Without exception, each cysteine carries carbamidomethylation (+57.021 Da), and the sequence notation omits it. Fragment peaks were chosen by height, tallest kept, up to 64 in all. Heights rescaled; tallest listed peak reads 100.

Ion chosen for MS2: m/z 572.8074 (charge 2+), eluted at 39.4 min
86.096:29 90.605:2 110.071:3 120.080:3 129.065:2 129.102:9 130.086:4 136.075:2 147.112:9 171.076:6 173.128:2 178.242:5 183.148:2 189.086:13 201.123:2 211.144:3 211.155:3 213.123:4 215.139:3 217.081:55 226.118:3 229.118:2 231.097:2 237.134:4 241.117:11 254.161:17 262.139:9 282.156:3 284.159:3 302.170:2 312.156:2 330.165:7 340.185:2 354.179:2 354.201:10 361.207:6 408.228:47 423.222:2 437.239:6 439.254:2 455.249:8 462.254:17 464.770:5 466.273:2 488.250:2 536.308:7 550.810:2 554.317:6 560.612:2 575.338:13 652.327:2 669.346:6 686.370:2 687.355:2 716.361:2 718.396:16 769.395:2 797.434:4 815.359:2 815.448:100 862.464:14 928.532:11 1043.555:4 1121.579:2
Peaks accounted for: [(815.448, "y7"), (217.081, "b2"), (408.228, "y7^2"), (86.096, "Imm-L/I"), (462.254, "y4"), (718.396, "y6"), (575.338, "y5"), (189.086, "a2"), (928.532, "y8"), (241.117, "int PE[Methyl]"), (354.201, "int LPE[Methyl]"), (129.102, "y1-18"), (147.112, "y1"), (262.139, "y2"), (455.249, "int PE[Methyl]IT"), (330.165, "b3"), (669.346, "int PE[Methyl]ITVD"), (361.207, "y3"), (554.317, "int PE[Methyl]ITV"), (464.770, "y8^2"), (213.123, "int PE[Methyl]-28"), (130.086, "y1-17"), (797.434, "y7-18"), (1043.555, "y9"), (211.144, "int LP"), (215.139, "int IT"), (201.123, "int TV"), (312.156, "b3-18"), (183.148, "int LP-28"), (302.170, "a3"), (229.118, "int DL"), (173.128, "int TV-28")]
Candidates:
  TDLPE[Methyl]ITVDK	fairly high, 85%
PTMs: methylation on E5
Intensity explained: 78%
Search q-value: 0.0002
Neutral mass: 1143.600 Da

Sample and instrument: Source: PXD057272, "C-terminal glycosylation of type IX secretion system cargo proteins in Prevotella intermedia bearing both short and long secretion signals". Sample source (organism): Prevotella intermedia ATCC 25611 = DSM 20706. Sample details: strain: ATCC 25611; medium: brain-heart infusion and tryptic soy broth with hemin, vitamin K and cysteine; time: 24 h growth. Protease for the digest: trypsin. MS2 spectra: HCD, acquired on Orbitrap Fusion Lumos.